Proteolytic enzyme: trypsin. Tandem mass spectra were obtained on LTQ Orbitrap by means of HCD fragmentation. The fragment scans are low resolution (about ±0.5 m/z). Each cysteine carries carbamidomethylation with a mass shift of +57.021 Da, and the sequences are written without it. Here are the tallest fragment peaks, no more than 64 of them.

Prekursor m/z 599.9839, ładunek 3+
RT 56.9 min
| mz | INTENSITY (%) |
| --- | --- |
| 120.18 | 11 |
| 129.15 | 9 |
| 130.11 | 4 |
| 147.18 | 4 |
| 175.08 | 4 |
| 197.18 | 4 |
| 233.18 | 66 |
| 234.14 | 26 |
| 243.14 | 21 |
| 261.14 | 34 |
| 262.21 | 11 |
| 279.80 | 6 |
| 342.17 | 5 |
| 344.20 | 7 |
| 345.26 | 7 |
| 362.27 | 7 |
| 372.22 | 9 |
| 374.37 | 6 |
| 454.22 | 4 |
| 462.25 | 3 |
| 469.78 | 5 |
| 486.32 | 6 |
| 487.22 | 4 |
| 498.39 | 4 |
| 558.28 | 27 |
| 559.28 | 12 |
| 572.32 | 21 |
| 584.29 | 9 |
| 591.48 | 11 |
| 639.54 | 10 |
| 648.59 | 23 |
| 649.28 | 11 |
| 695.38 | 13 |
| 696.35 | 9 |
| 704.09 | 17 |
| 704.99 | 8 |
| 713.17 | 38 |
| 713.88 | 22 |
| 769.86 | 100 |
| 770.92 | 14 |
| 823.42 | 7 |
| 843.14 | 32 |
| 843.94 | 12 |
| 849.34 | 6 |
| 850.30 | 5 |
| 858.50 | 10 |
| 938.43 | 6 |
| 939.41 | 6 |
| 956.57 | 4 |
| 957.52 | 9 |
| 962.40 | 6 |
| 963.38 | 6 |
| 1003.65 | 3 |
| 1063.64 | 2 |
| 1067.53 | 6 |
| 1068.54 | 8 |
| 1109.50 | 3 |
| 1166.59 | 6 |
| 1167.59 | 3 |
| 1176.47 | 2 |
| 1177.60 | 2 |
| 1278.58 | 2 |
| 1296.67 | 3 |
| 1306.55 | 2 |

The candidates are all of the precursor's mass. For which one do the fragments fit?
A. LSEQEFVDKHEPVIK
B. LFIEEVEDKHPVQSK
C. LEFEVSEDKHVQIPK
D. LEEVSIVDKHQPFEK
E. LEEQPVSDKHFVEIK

LFIEEVEDKHPVQSK, choice B. Totals of matched b and y ions: 5 for A, 18 for B, 6 for C, 10 for D and 9 for E.

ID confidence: 0.99
Marked peaks: {"y13 2+": 769.86, "a2": 233.18, "y12 2+": 713.17, "b2": 261.14, "y14 2+": 843.14, "y5": 558.28, "y11 2+": 648.59, "b2-H2O": 243.14, "y12-H2O 2+": 704.09, "y6": 695.38, "y5 13C": 559.28, "Imm-F": 120.18, "y11-H2O 2+": 639.54, "y1-H2O": 129.15, "y10 2+": 584.29, "b8-H2O": 957.52, "y3-NH3": 345.26, "y7": 823.42, "y3": 362.27, "y3-H2O": 344.20, "y9": 1067.53, "y5 2+": 279.80, "b3": 374.37, "y8": 938.43, "y10": 1166.59, "y1": 147.18, "y10 13C": 1167.59}